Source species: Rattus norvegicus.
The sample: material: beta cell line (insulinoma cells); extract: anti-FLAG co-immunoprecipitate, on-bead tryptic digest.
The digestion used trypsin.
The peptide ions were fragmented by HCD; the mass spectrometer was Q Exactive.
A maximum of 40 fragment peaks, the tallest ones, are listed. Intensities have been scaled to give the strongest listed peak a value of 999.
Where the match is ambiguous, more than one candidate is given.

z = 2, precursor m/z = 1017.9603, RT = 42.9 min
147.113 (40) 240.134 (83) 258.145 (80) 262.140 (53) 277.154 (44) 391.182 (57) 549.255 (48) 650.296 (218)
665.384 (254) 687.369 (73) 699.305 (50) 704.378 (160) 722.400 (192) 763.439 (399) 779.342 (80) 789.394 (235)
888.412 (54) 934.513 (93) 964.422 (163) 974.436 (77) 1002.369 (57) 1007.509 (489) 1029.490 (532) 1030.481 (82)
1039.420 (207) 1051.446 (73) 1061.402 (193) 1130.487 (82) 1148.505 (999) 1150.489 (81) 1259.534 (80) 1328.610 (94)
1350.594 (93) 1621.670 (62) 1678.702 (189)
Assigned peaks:
m/z 147.113: y1
m/z 240.134: b3-H2O
m/z 258.145: b3
m/z 262.140: y2
m/z 391.182: y3
m/z 549.255: y5
m/z 650.296: y6
m/z 779.342: y7
m/z 964.422: y10
m/z 1051.446: y11
m/z 1130.487: y12-H2O
m/z 1148.505: y12
m/z 1259.534: y13-NH3
m/z 1621.670: y16
m/z 1678.702: y17
Top candidate: VASVGSEEQPSGGAETGTEDK (confidence 99%)
Chemical formula: C81H131N23O38
Error: +1.7 ppm
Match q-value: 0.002
Protein: Mitochondrial poly(A) polymerase (Mtpap, D3ZPN5)
Position in protein: 55-75